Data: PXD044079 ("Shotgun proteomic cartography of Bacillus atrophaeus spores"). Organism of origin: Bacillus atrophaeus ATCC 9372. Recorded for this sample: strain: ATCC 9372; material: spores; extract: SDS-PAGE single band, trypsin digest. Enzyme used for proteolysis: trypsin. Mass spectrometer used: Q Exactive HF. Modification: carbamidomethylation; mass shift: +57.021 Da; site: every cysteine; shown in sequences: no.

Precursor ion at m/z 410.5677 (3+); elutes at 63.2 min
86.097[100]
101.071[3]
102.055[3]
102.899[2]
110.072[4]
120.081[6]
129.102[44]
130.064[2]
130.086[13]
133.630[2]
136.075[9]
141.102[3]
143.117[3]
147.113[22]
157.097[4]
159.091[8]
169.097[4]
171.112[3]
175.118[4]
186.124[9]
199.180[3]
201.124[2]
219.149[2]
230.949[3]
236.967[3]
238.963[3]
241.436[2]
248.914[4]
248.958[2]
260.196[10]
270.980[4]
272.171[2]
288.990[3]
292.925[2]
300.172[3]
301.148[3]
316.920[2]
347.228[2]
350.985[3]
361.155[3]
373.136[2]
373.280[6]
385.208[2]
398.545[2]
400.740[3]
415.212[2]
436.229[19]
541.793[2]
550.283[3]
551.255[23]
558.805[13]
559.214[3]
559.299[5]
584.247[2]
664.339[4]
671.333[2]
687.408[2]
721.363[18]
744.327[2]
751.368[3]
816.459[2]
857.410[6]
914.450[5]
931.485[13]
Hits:
- IGKDEQWLIK (very strong)
Modifications: none; Monoisotopic mass: 1228.6816 Da; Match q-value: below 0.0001; Residues the ladder does not order: E5-Q6
Ions assigned: y1+ (147.11), y2+ (260.20), y3+ (373.28), y6+ (816.46), y7+ (931.49), y9++ (558.81), b2+ (171.11), b6+ (671.33), b7+ (857.41), y1-H2O+ (129.10), y1-NH3+ (130.09), y7-NH3+ (914.45), b3-H2O++ (141.10), a2+ (143.12), internal-GK (186.12), internal-GKD (301.15), internal-DEQ (373.14), internal-DEQW (559.21), imm(L/I) (86.10), imm(Q) (101.07), imm(E) (102.06), imm(W) (159.09)